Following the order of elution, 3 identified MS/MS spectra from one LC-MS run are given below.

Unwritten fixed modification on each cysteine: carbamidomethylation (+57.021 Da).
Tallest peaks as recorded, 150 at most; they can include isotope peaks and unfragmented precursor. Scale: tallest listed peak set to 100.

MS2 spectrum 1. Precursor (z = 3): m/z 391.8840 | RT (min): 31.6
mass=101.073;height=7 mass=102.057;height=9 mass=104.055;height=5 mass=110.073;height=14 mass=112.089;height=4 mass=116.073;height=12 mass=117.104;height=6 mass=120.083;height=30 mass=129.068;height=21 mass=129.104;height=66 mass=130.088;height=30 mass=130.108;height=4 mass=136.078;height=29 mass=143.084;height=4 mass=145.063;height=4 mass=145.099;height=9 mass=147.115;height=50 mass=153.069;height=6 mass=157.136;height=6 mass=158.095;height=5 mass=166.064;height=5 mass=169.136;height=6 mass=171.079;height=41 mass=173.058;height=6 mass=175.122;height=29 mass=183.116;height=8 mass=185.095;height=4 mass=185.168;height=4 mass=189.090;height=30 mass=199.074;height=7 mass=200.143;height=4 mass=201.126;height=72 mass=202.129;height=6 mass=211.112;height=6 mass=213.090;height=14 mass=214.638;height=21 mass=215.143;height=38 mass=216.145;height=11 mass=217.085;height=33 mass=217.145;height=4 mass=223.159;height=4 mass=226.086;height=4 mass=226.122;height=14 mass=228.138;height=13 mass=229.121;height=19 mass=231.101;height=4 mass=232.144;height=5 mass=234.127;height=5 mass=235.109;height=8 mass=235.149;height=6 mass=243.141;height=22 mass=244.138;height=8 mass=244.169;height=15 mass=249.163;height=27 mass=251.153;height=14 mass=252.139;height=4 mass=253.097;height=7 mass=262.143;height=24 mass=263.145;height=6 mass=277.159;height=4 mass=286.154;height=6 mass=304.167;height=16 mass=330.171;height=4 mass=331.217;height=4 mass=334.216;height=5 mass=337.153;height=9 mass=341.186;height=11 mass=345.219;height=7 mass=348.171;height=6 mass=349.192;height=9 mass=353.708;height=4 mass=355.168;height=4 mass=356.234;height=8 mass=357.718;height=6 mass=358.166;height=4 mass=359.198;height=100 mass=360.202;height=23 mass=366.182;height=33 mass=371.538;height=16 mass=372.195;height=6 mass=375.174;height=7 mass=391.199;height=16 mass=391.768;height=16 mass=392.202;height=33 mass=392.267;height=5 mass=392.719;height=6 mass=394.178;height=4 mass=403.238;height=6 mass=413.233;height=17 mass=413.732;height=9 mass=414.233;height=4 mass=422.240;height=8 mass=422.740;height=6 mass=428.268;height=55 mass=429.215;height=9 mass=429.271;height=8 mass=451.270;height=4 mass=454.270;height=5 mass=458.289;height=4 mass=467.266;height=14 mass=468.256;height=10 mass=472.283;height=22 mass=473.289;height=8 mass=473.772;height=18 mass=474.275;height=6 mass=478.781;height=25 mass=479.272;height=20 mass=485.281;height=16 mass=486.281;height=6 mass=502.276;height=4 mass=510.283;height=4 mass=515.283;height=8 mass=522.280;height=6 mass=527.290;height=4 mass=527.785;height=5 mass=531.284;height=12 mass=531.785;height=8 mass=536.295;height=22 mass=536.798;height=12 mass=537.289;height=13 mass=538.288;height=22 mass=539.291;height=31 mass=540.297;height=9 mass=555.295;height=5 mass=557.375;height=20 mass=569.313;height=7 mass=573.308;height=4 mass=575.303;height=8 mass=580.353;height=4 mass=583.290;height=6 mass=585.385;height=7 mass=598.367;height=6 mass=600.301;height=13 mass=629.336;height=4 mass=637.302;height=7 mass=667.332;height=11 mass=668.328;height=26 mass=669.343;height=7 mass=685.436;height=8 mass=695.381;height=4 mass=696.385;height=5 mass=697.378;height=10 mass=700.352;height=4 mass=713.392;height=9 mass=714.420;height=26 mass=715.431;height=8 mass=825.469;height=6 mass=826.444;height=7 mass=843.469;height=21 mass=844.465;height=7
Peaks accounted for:
mz,ion
102.057,imm. E
129.104,y_1-H2O
130.088,y_1-NH3
130.108,y_1-H2O isotope
147.115,y_1
189.090,a_2
199.074,b_2-H2O
217.085,b_2
262.143,y_2
263.145,y_2 isotope
330.171,b_3
341.186,y_3-H2O
356.234,int. NKL
357.718,y_6++
358.166,int. DLE
359.198,y_3
360.202,y_3 isotope
372.195,int. ENK
413.233,y_7-H2O++
413.732,y_7-H2O++ isotope
414.233,y_7-H2O++ 2nd isotope
422.240,y_7++
422.740,y_7++ isotope
454.270,y_4-H2O
472.283,y_4
473.289,y_4 isotope
478.781,y_8++
485.281,int. LENK
486.281,int. LENK isotope
527.290,y_9-H2O++
527.785,y_9-NH3++
536.295,y_9++
536.798,y_9++ isotope
714.420,y_6
826.444,y_7-NH3
843.469,y_7
844.465,y_7 isotope
Candidates: {"TDLENKLPDK selected as M+1": "high"}
Molecular formula: C50H85N13O19
Stretches of unproven order: N5-K6

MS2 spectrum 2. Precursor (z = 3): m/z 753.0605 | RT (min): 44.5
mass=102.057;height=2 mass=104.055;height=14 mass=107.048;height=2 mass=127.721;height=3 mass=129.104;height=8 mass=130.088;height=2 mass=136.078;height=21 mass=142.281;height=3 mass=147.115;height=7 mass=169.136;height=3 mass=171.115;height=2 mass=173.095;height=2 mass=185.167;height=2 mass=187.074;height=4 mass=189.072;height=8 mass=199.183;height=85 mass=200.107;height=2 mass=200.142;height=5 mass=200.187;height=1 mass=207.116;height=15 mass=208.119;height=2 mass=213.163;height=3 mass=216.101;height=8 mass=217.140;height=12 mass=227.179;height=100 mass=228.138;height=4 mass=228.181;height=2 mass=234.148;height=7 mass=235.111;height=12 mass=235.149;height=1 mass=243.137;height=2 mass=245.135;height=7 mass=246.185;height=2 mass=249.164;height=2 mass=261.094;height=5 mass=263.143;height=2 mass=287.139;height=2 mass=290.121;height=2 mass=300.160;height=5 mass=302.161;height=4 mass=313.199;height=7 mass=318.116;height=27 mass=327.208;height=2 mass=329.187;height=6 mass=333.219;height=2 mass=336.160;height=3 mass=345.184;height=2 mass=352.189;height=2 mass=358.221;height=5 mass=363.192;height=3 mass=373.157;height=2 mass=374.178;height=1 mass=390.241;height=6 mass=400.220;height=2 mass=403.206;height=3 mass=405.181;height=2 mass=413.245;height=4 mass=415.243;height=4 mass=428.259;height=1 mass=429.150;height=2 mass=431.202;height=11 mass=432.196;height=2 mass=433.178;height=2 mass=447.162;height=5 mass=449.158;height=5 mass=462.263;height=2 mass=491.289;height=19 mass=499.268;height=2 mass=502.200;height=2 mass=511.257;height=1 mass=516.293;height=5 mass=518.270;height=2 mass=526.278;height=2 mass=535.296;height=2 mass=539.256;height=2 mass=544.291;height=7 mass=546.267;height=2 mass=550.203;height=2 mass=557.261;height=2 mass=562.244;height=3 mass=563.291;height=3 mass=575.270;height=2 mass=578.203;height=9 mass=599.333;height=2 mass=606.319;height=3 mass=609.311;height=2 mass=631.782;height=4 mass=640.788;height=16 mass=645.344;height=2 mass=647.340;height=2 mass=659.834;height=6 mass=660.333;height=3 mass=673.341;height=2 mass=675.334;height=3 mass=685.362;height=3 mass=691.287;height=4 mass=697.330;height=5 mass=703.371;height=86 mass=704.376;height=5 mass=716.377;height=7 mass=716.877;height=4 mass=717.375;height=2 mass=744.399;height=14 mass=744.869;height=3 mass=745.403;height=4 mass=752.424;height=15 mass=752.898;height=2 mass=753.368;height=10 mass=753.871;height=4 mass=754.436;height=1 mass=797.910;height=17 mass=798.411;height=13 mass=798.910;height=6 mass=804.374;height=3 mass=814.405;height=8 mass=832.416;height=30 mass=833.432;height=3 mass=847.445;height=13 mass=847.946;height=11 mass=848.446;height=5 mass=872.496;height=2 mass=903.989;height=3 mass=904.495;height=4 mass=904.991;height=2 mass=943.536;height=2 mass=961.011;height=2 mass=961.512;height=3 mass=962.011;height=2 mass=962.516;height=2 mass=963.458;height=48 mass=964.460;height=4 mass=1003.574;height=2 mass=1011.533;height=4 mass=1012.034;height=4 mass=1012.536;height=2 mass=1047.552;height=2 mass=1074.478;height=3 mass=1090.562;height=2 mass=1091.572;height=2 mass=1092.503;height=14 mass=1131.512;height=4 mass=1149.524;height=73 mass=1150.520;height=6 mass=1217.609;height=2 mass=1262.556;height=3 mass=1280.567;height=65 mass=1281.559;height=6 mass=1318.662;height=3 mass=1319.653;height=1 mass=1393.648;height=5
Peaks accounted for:
mz,ion
102.057,imm. E
129.104,y_1-H2O
130.088,y_1-NH3
136.078,imm. Y
147.115,y_1
173.095,y_3-H2O++
207.116,a_2
208.119,a_2 isotope
234.148,y_2
235.111,b_2
235.149,y_2 isotope
336.160,b_3
345.184,y_3-H2O
363.192,y_3
432.196,b_4-H2O
433.178,b_4-NH3
462.263,y_4
535.296,a_5
546.267,b_5-NH3
563.291,b_5
609.311,y_11++
647.340,y_6
659.834,y_12++
660.333,y_12++ isotope
716.377,y_13++
716.877,y_13++ isotope
717.375,y_13++ 2nd isotope
744.399,y_7
745.403,y_7 isotope
797.910,y_14++
798.411,y_14++ isotope
798.910,y_14++ 2nd isotope
847.445,y_15++
847.946,y_15++ isotope
848.446,y_15++ 2nd isotope
872.496,y_8
903.989,y_16++
904.495,y_16++ isotope
904.991,y_16++ 2nd isotope
943.536,y_9
961.011,y_17++
961.512,y_17++ isotope
962.011,y_17++ 2nd isotope
962.516,y_17++ 3rd isotope
1011.533,y_18++
1012.034,y_18++ isotope
1012.536,y_18++ 2nd isotope
1217.609,y_11
1318.662,y_12
Candidates: {"YATNLVYLTNCAKPGQVESK selected as M+1": "high"}
Molecular formula: C99H158N26O32S
From protein: Probable potassium transport system protein Kup (kup, A0AAW8RI93)
Stretches of unproven order: Y1-A2, N10-C11, G15-Q16

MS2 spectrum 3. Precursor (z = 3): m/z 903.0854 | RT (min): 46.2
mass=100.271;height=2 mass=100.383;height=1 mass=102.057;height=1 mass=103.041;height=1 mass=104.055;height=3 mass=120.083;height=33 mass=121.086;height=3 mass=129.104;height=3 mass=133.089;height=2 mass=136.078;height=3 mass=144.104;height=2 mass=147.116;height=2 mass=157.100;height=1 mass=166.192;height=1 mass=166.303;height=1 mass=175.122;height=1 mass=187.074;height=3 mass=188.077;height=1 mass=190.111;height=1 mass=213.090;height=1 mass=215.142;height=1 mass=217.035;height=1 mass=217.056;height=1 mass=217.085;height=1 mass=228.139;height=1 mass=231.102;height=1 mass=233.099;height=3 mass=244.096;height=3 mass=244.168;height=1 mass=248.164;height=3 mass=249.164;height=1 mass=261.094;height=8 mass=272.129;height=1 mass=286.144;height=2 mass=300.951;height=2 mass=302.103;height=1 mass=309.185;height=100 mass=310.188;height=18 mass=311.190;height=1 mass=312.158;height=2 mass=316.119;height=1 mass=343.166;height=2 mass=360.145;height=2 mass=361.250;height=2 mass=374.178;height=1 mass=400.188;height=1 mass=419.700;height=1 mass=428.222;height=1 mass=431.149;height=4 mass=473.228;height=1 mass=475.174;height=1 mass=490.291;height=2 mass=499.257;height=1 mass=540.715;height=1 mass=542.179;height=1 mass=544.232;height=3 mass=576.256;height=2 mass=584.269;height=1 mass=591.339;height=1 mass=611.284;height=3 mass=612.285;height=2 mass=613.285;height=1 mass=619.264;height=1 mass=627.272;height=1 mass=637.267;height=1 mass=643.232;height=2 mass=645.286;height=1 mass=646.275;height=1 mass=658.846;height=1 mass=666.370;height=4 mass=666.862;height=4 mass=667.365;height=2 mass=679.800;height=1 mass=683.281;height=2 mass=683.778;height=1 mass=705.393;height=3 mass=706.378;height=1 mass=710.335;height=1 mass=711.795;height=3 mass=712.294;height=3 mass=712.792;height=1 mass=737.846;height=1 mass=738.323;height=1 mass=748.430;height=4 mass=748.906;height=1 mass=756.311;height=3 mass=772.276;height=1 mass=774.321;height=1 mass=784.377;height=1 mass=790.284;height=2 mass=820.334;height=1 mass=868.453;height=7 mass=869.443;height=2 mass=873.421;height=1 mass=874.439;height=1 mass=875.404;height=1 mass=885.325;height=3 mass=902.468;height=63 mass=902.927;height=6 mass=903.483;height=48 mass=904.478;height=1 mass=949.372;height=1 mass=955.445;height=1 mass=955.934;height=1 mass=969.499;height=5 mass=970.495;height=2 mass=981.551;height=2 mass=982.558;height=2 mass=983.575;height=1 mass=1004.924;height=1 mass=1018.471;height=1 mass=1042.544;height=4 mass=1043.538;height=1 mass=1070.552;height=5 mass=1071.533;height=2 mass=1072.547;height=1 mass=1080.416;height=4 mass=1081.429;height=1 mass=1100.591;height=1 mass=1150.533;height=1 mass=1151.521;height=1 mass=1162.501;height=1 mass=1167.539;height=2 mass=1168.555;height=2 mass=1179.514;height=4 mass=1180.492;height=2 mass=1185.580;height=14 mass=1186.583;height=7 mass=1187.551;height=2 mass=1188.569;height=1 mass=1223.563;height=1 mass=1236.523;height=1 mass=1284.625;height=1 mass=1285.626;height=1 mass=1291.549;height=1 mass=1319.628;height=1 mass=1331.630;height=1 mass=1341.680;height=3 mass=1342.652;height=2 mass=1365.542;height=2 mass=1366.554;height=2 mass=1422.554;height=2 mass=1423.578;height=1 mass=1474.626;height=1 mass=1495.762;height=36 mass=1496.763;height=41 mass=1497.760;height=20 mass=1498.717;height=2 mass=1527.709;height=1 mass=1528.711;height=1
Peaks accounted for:
mz,ion
102.057,imm. E
104.055,imm. M
129.104,y_1-H2O
136.078,imm. Y
147.116,y_1
233.099,a_2
248.164,y_2
261.094,b_2
361.250,y_3
374.178,b_3
490.291,y_4
540.715,b_9++
591.339,y_5
683.281,b_6
705.393,y_6
711.795,b_13++
712.294,b_13++ isotope
712.792,b_13++ 2nd isotope
868.453,y_7
969.499,y_8
970.495,y_8 isotope
1070.552,y_9
1080.416,b_9
1179.514,b_10
1185.580,y_10
1186.583,y_10 isotope
1223.563,y_22++
1236.523,b_11
1284.625,y_11
1285.626,y_11 isotope
1341.680,y_12
1365.542,b_12
1366.554,b_12 isotope
1422.554,b_13
1527.709,y_14
1528.711,y_14 isotope
Candidates: {"MELN(+0.98)GHSYM(+15.99)VGEGVDTTYNTELTK selected as M+1": "fairly high"}
Molecular formula: C114H176N28O44S2
From protein: Actin-like protein N-terminal domain-containing protein (CKN69_04930, A0A2R8A3S3)
Stretches of unproven order: M1-E2, N4-H6, S7-M9

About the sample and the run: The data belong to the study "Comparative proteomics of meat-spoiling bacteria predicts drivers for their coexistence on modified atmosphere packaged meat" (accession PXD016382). Sample details: material: bacterial cells; medium: meat simulation medium; time: exponential growth phase. Enzyme used for proteolysis: trypsin. MS instrument: Q Exactive HF-X | fragmentation: HCD.